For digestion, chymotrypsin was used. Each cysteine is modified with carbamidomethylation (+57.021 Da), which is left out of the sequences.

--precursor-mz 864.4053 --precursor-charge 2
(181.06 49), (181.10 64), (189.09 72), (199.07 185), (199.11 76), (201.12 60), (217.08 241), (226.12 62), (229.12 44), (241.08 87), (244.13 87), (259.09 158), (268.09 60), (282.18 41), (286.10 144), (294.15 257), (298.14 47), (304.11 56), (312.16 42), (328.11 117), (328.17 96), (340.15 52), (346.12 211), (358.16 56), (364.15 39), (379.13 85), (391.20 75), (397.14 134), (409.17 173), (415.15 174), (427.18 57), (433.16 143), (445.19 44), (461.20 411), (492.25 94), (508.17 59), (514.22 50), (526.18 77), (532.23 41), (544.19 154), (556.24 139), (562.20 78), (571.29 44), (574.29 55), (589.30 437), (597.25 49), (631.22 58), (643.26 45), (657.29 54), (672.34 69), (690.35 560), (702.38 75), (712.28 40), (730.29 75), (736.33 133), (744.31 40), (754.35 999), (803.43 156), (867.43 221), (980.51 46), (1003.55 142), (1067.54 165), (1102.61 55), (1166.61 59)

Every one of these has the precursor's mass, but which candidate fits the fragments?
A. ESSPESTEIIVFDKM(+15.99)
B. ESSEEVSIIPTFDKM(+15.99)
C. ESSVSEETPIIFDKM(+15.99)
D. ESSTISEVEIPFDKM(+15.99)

ESSEEVSIIPTFDKM(+15.99), option B. Ion types: b and y; matched: 5 for A, 13 for B, 6 for C and 5 for D.

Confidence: confident, 99%
Fragment ions: 181.10 [int(PT-H2O)]; 189.09 [a2]; 199.07 [b2-H2O]; 199.11 [int(PT)]; 201.12 [int(SI)]; 217.08 [b2]; 229.12 [int(EV)]; 241.08 [int(EE-H2O)]; 244.13 [int(DK)]; 259.09 [int(EE)]; 286.10 [b3-H2O]; 294.15 [y2]; 304.11 [b3]; 328.11 [int(SEE-H2O)]; 340.15 [int(EEV-H2O)]; 346.12 [int(SEE)]; 358.16 [int(EEV)]; 364.15 [int(TFD)]; 391.20 [int(FDK)]; 409.17 [y3]; 415.15 [b4-H2O]; 433.16 [b4]; 445.19 [int(SEEV)]; 461.20 [int(PTFD)]; 492.25 [y4-CH4SO]; 544.19 [b5-H2O]; 556.24 [y4]; 562.20 [b5]; 589.30 [int(PTFDK)]; 643.26 [b6-H2O]; 657.29 [y5]; 690.35 [y6-CH4SO]; 730.29 [b7-H2O]; 736.33 [y6-H2O]; 754.35 [y6]; 803.43 [y7-CH4SO]; 867.43 [y7]; 980.51 [y8]; 1003.55 [y9-CH4SO]; 1067.54 [y9]; 1102.61 [y10-CH4SO]; 1166.61 [y10]